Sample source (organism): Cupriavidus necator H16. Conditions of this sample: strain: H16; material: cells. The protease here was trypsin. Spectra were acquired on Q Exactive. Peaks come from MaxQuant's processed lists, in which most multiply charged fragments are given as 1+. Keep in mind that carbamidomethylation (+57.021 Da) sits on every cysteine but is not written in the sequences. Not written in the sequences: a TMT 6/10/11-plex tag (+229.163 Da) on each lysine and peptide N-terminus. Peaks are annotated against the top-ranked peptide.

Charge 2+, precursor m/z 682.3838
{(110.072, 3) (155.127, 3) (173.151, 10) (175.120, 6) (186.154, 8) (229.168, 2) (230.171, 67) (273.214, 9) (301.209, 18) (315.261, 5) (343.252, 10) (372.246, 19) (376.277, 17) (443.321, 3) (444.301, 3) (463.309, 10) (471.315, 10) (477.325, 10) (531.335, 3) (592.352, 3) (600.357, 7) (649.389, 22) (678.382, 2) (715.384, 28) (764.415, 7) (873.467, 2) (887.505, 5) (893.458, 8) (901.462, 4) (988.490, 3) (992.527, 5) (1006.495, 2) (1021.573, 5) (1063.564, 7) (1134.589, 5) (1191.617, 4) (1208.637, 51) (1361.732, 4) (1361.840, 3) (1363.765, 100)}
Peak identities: [(376.28, "y1+"), (463.31, "y2+"), (649.39, "y3+"), (764.42, "y4+"), (893.46, "y5+"), (992.53, "y6+"), (1063.56, "y7+"), (301.21, "b1+"), (372.25, "b2+"), (471.32, "b3+"), (600.36, "b4+"), (715.38, "b5+"), (901.46, "b6+"), (988.49, "b7+"), (273.21, "a1+"), (443.32, "a3+"), (873.47, "a6+"), (1363.77, "precursor+"), (230.17, "tag ion")]
First choice: AAVEDWSK, confident
Modifications: only the fixed ones
Elemental formula: C56[13C]8H100N12[15N]2O18
Calculated mass: 1362.7549 Da
Mass error: -1.4 ppm
Intensity explained: 70%
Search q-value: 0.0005
Source protein: NAD-glutamate dehydrogenase (gudB, Q0KBX7)
Residues: 189-196
Species: Cupriavidus necator
Observed mass: 1362.753 Da
Stretches of unproven order: none